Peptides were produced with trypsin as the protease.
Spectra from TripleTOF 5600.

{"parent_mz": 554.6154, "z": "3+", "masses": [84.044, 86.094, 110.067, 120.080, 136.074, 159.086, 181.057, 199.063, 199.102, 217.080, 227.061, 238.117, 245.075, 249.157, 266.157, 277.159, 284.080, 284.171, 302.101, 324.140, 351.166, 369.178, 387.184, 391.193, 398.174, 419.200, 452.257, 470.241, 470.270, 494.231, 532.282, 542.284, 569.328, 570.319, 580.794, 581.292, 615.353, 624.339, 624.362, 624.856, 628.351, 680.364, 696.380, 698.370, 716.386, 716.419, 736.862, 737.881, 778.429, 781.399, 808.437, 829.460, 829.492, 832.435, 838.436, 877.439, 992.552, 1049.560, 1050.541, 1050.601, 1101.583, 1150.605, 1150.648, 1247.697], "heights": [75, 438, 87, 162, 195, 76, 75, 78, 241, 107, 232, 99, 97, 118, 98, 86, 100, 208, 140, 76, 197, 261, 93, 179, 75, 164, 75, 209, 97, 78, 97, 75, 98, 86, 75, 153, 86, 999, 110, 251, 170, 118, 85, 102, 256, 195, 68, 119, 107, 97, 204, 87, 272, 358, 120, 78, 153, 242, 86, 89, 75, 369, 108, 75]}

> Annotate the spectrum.
y10^2	624.339
immonium L/I	86.094
y9	1150.605
y5	716.386
y8	1049.560
y2	284.171
immonium Y	136.074
immonium F	120.080
y7	992.552
b3	302.101
a2	217.080
y4	569.328
b2	245.075
int PTGYL	532.282
y6	829.460
b5-H2O	494.231
immonium E-H2O	84.044

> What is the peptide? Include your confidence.
EDGLPTGYLFVWHK, probability 0.99